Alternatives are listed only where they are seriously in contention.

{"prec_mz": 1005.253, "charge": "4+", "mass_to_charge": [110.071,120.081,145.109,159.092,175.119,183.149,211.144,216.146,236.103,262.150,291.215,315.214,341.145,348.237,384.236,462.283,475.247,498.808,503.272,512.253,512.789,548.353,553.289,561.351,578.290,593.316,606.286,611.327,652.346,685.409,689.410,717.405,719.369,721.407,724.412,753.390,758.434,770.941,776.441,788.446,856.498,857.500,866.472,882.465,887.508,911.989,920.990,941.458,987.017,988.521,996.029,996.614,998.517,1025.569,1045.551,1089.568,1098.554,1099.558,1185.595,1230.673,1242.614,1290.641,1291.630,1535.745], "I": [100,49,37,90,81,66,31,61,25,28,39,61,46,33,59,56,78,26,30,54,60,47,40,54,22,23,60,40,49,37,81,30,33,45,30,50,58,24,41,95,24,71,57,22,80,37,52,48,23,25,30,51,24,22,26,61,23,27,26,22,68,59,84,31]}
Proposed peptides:
1. (+144.10)-EHSLIK(+144.10)PYQGVGSSSMPLWDFQGSTMLTSQYVR 0.90
Elemental formula: C174[13C]6H277N45[15N]2O53S2 | Theoretical neutral mass: 4017.0008 Da | Intensity explained: 34% | Cleavages seen: 12 of 32 | Observed mass: 4016.983 Da
Peak annotations:
  175.119 y1
  652.346 y5
  753.390 y6
  866.472 y7
  1098.554 y9
  1185.595 y10
  1242.614 y11
  611.327 b4
  724.412 b5
  996.614 b6
  498.808 b6^2
  721.407 b10^2
  770.941 b11^2
  593.316 b4-18
  920.990 b15-18^2
  512.253 internal PLWD
  110.071 immonium H
  120.081 immonium F
  159.092 immonium W
  145.109 tag ion
  1099.558 y9 M+1

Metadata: The sample was prepared from Mus musculus. The sample: material: sperm; itraq mix: Cmtm4 knockout and wild type. Cleaved with trypsin. Recorded on Q Exactive.